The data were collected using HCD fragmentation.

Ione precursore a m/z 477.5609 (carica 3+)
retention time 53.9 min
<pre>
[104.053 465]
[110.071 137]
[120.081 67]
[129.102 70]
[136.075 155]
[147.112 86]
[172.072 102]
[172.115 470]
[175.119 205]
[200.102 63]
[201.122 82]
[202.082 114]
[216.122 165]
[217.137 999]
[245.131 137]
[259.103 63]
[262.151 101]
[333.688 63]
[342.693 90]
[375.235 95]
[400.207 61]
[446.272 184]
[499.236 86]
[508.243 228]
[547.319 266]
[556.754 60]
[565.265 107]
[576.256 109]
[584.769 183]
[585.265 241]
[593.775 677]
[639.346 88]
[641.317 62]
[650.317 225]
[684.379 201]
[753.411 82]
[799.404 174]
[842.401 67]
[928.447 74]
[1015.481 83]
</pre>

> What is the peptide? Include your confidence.
MLGNSEDHTALSR [99%]

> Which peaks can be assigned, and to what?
[(104.053, "immonium M"), (110.071, "immonium H"), (172.072, "int. GN"), (175.119, "y1"), (201.122, "int. LS"), (202.082, "int. NS"), (217.137, "a2"), (245.131, "b2"), (259.103, "int. GNS"), (262.151, "y2"), (333.688, "y6-H2O²⁺"), (342.693, "y6²⁺"), (375.235, "y3"), (400.207, "y7²⁺"), (446.272, "y4"), (499.236, "y9-H2O²⁺"), (508.243, "y9²⁺"), (547.319, "y5"), (556.754, "y10-NH3²⁺"), (565.265, "y10²⁺"), (576.256, "b11-H2O²⁺"), (584.769, "y11-H2O²⁺"), (585.265, "b11²⁺"), (593.775, "y11²⁺"), (641.317, "y12-H2O²⁺"), (650.317, "y12²⁺"), (684.379, "y6"), (799.404, "y7"), (928.447, "y8"), (1015.481, "y9")]

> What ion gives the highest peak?
The m/z 217.137 peak is a2, meaning the first 2 residues (ML), charge 1+, minus CO.

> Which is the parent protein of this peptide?
Sorting nexin-2 (SNX2, O60749), residues 350 to 362.

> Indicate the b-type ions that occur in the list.
b2 and b11.

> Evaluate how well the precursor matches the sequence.
The calculated m/z equals 477.5613; accordingly, the error equals -0.8 ppm.